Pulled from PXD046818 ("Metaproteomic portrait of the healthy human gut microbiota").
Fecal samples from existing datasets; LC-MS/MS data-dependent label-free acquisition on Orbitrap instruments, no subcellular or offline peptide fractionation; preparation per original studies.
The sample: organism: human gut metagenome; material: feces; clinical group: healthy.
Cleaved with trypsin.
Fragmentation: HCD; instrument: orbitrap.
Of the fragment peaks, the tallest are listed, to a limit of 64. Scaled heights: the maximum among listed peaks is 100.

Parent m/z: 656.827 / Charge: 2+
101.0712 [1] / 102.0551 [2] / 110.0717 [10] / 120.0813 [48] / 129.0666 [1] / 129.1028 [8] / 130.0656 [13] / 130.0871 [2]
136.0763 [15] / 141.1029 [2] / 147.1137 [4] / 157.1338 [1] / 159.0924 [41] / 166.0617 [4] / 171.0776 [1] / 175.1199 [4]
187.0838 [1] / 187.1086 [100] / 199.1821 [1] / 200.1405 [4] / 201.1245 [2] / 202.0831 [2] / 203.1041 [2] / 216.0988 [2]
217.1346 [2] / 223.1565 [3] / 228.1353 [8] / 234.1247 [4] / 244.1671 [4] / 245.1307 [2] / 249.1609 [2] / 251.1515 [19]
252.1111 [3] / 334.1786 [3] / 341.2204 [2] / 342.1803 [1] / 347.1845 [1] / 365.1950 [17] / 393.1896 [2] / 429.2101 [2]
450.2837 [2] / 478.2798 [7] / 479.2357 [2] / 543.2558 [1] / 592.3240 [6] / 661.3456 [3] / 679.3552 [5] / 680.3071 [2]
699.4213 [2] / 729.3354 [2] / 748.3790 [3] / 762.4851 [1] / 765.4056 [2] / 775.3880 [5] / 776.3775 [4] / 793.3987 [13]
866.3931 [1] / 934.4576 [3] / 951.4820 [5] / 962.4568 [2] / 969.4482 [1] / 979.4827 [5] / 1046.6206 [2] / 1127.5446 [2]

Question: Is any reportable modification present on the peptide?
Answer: No reportable modification.

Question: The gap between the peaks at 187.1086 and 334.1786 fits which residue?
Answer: Gap 147.0700: phenylalanine (F), residue mass 147.0684.

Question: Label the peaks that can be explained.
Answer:
110.0717 imm. H
120.0813 imm. F
159.0924 imm. W
187.1086 y2
200.1405 NL-CO internal
202.0831 NS internal
217.1346 FP-CO internal
223.1565 a2
228.1353 NL internal
245.1307 FP internal
251.1515 b2
252.1111 HN internal
334.1786 y3
342.1803 NLN internal
347.1845 b3-H2O
365.1950 b3
429.2101 NLNS internal
450.2837 a4
478.2798 b4
479.2357 HNLN internal
592.3240 b5
661.3456 b6-H2O
679.3552 b6
765.4056 a7
775.3880 b7-H2O
776.3775 b7-NH3
793.3987 b7
951.4820 a8
962.4568 b8-NH3
979.4827 b8

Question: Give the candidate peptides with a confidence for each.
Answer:
1) LHNLNSNWFPA [99%]

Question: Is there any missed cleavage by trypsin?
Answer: None present.

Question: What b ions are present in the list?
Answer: b2, b3, b4, b5, b6, b7 and b8.